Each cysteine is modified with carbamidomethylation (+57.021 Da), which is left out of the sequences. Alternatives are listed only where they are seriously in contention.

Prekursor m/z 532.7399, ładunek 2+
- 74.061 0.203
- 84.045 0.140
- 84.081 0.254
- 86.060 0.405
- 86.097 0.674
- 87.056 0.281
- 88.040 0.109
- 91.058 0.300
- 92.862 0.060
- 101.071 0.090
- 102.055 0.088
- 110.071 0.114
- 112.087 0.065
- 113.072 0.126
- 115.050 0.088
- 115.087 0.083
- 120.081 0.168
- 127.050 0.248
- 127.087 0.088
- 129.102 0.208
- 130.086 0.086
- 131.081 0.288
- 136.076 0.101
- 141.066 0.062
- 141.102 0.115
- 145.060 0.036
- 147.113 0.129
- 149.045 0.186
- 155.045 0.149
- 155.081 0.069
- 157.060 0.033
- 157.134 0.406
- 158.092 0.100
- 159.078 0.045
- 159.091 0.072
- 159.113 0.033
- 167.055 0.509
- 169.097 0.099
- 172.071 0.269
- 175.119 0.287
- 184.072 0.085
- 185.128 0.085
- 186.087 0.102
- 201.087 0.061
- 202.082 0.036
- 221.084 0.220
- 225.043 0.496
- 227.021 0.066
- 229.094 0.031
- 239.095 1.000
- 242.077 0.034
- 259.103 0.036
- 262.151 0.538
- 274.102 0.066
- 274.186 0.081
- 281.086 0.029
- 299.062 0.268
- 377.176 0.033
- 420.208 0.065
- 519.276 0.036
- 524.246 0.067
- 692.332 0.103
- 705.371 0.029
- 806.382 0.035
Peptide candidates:
1) GNSGGPAFDSR (confidence 99%)
Mods: none | Error: -2.9 ppm | Intensity explained: 22% | Bonds covered: 7 of 10
Fragment ions:
- imm. N, 87.056
- imm. D, 88.040
- imm. R-NH3, 112.087
- imm. F, 120.081
- b(2)-NH3, 155.045
- y(1)-NH3, 158.092
- b(2), 172.071
- y(1), 175.119
- b(3)-NH3, 242.077
- b(3), 259.103
- y(2), 262.151
- y(3), 377.176
- y(4), 524.246
- y(6), 692.332
- y(8), 806.382

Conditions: Recorded for this sample: organism: bioreactor microbial community (Methylocystis, Pseudoxanthomonas, Meiothermus); treatment: methane with selenate as electron acceptor. The proteins were cleaved with trypsin. For these measurements the instrument was Q Exactive Plus and fragmentation was done by HCD.